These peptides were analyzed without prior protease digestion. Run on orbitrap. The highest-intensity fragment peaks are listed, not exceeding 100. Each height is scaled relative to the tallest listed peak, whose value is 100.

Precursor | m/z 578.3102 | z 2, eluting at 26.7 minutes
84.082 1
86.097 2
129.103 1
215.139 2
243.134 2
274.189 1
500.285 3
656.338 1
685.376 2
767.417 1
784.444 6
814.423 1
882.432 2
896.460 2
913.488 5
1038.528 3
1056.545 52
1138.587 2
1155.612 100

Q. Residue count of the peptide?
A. 9 residues long.

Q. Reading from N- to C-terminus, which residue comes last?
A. Valine [V].

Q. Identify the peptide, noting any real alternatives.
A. LEEQRPERV
Probability correct: 99%

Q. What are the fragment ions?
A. 274.189 y(2) | 500.285 y(4) | 784.444 y(6) | 913.488 y(7) | 243.134 b(2) | 656.338 b(5) | 882.432 b(7) | 1038.528 b(8) | 767.417 y(6)-NH3 | 896.460 y(7)-NH3 | 215.139 a(2) | 1155.612 p | 86.097 imm. L/I